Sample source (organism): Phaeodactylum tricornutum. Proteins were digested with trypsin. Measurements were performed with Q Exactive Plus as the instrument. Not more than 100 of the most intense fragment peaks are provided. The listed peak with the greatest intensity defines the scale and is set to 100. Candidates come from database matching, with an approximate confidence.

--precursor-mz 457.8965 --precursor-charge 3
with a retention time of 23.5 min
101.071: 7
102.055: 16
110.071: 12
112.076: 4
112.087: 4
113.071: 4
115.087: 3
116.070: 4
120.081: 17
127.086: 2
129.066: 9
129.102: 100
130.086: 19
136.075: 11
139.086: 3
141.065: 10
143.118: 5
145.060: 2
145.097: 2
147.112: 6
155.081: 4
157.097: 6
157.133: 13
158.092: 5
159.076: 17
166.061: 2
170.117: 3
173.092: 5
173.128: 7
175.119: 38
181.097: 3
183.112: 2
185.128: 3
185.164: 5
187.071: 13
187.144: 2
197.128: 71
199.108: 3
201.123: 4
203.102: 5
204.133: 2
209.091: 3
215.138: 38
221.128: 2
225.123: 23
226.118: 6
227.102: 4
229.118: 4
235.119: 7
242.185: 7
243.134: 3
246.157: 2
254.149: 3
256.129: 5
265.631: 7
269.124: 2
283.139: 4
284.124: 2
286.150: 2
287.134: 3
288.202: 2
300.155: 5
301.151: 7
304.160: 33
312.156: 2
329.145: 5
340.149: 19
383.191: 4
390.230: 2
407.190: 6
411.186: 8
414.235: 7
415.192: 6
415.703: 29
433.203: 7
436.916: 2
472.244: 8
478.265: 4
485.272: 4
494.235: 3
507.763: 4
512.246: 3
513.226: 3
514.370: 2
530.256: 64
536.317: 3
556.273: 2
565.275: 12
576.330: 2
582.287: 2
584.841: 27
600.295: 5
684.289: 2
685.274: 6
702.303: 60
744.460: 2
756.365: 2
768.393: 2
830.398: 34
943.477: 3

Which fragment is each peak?
175.119 is y1 | 304.160 is y2 | 433.203 is y3 | 530.256 is y4 | 265.631 is y4^2 | 702.303 is y5 | 830.398 is y6 | 415.703 is y6^2 | 943.477 is y7 | 472.244 is y7^2 | 507.763 is y8^2 | 565.275 is y9^2 | 243.134 is b2 | 158.092 is y1-NH3 | 286.150 is y2-H2O | 287.134 is y2-NH3 | 415.192 is y3-H2O | 512.246 is y4-H2O | 513.226 is y4-NH3 | 684.289 is y5-H2O | 685.274 is y5-NH3 | 407.190 is y6-NH3^2 | 556.273 is y9-H2O^2 | 225.123 is b2-H2O | 340.149 is b3-H2O | 411.186 is b4-H2O | 102.055 is a1 | 215.138 is a2 | 157.133 is internal-AI-CO | 159.076 is internal-DA-CO | 185.128 is internal-AI | 187.071 is internal-DA | 199.108 is internal-PE-CO | 201.123 is internal-LD-CO | 209.091 is internal-PE-H2O | 227.102 is internal-PE | 229.118 is internal-LD | 242.185 is internal-IK | 300.155 is internal-LDA | 301.151 is internal-KD(cam) | 414.235 is internal-IKD(cam) | 485.272 is internal-AIKD(cam) | 112.087 is imm R-NH3

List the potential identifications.
1) ELDAIKD(cam)PEER | good, 90%

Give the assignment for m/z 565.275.
The ion observed at m/z 565.275 is y9^2. It represents the last 9 residues (DAIKDPEER), charge 2+.

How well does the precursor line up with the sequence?
The theoretical value, m/z 457.8965, yields a relative error of -0.1 ppm.